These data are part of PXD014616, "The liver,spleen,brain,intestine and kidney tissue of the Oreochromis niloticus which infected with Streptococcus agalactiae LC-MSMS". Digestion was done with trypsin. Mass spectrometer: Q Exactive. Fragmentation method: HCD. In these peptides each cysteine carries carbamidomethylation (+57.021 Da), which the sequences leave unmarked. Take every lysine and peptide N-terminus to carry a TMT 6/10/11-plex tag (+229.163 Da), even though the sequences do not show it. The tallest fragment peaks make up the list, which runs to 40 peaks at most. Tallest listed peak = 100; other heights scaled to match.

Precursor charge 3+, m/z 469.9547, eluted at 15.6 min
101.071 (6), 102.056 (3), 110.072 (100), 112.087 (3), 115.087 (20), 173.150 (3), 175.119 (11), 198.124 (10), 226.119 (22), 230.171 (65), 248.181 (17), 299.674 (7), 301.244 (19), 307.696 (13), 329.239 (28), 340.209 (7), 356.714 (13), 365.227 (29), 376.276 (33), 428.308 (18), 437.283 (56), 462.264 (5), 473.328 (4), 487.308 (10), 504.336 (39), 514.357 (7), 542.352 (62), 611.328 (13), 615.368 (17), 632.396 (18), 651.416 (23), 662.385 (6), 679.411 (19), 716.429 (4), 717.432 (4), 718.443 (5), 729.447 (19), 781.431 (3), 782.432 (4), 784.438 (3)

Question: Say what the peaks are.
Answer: 110.07 -> Imm-H, 230.17 -> intact tag, 542.35 -> b3, 504.34 -> y2, 376.28 -> y1, 365.23 -> y4²⁺, 329.24 -> b1, 651.42 -> a4, 226.12 -> PQ internal, 729.45 -> y4, 301.24 -> a1, 679.41 -> b4, 428.31 -> b2, 632.40 -> y3, 615.37 -> y3-NH3, 356.71 -> y4-NH3²⁺, 487.31 -> y2-NH3, 198.12 -> PQ-CO internal, 514.36 -> a3, 340.21 -> b4²⁺, 662.39 -> b4-NH3, 101.07 -> Imm-Q

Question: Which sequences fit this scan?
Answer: VVNHPQQK - 0.99

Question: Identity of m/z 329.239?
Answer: You are looking at b1 at m/z 329.239, which corresponds to the first residue (V), charge 1+.

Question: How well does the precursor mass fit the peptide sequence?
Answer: theoretical_mz=469.9539; error=+1.6 ppm.

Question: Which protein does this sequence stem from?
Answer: Paraoxonase (LOC100710431, I3J3S6), residues 130 to 137.

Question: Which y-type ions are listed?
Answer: y1, y2, y3 and y4.